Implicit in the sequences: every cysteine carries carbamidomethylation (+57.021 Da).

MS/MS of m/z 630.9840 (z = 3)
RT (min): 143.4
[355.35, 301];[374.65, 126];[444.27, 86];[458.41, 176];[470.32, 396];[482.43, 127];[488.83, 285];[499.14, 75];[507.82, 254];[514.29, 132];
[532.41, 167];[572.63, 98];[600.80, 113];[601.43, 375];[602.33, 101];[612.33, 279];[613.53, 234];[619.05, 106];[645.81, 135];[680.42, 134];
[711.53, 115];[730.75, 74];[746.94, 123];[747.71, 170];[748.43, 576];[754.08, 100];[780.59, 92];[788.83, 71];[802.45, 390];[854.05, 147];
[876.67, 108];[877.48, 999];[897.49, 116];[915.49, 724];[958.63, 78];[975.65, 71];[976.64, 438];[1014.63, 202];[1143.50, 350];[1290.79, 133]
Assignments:
  355.35 y3 +GLR(+10.01)
  470.32 y4 +D
  601.43 y5 +M
  748.43 y6 +F
  877.48 y7 +E
  976.64 y8 +V
  488.83 y8^2+
  680.42 y12^2+
  780.59 y14^2+ +AE
  532.41 b5
  802.45 b8 +VGN
  915.49 b9 +I
  458.41 b9^2+
  1014.63 b10 +V
  507.82 b10^2+
  572.63 b11^2+ +E
  1290.79 b12 +F
  645.81 b12^2+
  711.53 b13^2+ +M
  854.05 b16^2+ +DGL
  958.63 y8-H2O
  514.29 b5-H2O
  897.49 b9-H2O
  499.14 b10-H2O^2+
Leading candidate: MTVAEVGNIVEFMDGLR(+10.01)
Confidence in the match: 0.99
Not ruled out: none close
Modified residues: a heavy SILAC label on R17 | Formula: C75[13C]6H133N17[15N]4O26S2 | Calculated monoisotopic mass: 1889.9255 Da | Error: +2.5 ppm | Matched intensity: 74% | Bond coverage: 10 of 16 | From protein: Uncharacterized protein (NWMN_0898, A0A0H3K791) | Taxon: Staphylococcus aureus | Order taken from the database: M1-V3, A4-E5, V6-N8, G15-L16

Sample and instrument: Organism of origin: Staphylococcus aureus subsp. aureus str. Newman. The peptides result from digestion with trypsin. Note that fragmentation was by CID. Fragments were measured at unit resolution, so match them within 0.5 m/z.